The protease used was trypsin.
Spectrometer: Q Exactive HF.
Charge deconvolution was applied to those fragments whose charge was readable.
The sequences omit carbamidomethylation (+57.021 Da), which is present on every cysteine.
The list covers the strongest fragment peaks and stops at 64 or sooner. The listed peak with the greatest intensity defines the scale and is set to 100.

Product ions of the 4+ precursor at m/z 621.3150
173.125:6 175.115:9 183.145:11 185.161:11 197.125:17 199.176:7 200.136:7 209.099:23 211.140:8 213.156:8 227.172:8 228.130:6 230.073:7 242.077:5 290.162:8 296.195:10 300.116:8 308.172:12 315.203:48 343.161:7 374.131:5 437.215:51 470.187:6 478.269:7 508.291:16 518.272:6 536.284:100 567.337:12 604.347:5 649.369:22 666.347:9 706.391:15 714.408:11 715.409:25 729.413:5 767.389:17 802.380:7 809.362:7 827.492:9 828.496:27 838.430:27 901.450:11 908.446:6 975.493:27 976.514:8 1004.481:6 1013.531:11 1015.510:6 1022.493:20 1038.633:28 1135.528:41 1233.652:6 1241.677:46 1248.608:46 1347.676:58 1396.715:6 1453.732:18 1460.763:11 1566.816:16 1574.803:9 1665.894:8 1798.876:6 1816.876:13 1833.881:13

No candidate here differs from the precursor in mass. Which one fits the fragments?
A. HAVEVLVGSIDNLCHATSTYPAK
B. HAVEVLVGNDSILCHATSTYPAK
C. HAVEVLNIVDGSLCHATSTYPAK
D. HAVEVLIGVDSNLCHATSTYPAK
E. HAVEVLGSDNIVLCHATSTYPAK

Best fit: E
Series b and y, matched ions: 16 for A, 16 for B, 16 for C, 16 for D and 20 for E.

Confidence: 99%
Fragment matches: 290.162 (y5++); 308.172 (b3); 315.203 (y3); 343.161 (internal DNI); 374.131 (internal GSDN); 437.215 (b4); 478.269 (y4); 508.291 (a5); 518.272 (b5-H2O); 536.284 (b5); 649.369 (b6); 666.347 (y6); 706.391 (b7); 767.389 (y7); 838.430 (y8); 908.446 (b9); 975.493 (y9); 1004.481 (b10-H2O); 1022.493 (b10); 1135.528 (y10); 1248.608 (y11); 1347.676 (y12); 1460.763 (y13); 1574.803 (y14); 1833.881 (y17)